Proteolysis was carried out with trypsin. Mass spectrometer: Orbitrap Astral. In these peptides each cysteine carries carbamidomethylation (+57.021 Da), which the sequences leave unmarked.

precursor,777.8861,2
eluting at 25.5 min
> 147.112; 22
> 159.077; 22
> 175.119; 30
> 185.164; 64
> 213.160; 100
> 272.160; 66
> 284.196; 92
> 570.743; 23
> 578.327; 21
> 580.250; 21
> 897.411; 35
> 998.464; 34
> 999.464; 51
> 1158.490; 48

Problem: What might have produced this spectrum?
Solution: VLALCTGDM[+15.9949]GFGAVK (prob. 0.99)

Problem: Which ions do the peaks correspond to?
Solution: 213.160 = b2; 284.196 = b3; 185.164 = a2; 1158.490 = y11; 897.411 = y9; 998.464 = y10; 570.743 = y11-H2O(2+); 159.077 = internal TG; 147.112 = y1; 578.327 = y6

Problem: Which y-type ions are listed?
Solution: y1, y6, y9, y10 and y11.

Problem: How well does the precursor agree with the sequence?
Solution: The theoretical m/z is 777.8864, which gives an error of -0.3 ppm.

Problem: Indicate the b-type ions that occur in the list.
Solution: b2 and b3.